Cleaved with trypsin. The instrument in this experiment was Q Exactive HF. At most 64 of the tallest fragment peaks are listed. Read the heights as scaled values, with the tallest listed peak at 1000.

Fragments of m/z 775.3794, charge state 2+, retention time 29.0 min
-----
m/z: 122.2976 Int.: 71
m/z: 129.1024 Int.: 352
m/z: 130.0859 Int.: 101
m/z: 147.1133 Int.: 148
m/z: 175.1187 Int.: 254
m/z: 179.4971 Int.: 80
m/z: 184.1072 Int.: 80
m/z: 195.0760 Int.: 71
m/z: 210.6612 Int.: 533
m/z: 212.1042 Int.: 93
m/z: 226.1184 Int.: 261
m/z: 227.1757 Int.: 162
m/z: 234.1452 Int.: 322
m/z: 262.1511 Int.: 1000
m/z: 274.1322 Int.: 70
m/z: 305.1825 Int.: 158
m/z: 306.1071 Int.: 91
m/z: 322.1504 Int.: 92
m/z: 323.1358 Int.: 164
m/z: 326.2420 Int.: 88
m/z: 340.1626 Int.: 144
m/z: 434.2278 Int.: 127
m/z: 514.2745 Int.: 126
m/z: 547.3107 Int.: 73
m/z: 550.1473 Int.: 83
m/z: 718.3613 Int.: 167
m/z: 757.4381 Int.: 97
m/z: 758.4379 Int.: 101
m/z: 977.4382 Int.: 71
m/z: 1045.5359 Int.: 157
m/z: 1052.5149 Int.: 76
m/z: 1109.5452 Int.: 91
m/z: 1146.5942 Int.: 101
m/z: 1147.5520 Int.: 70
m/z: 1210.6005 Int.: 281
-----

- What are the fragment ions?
  147.1133 -> y1 +K | 234.1452 -> y2 +S | 305.1825 -> y3 +A | 434.2278 -> y4 +E | 547.3107 -> y5 +I | 1109.5452 -> y10 | 1210.6005 -> y11 +T | 718.3613 -> y13 2+ +PQ | 212.1042 -> b2 +NP | 340.1626 -> b3 +Q | 129.1024 -> y1-H2O | 130.0859 -> y1-NH3 | 758.4379 -> y7-CH4SO | 195.0760 -> b2-NH3 | 322.1504 -> b3-H2O | 323.1358 -> b3-NH3 | 184.1072 -> a2

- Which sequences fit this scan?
  NPQTGETM(+15.99)KIEASK
ID confidence: confident, 99%

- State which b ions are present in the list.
  b2 and b3.

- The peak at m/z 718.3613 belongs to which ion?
  Peak m/z 718.3613 -> y13 2+: the last 13 residues (PQTGETMKIEASK), charge 2+.

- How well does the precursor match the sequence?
  Calculated m/z 775.3800 implies an error of -0.7 ppm.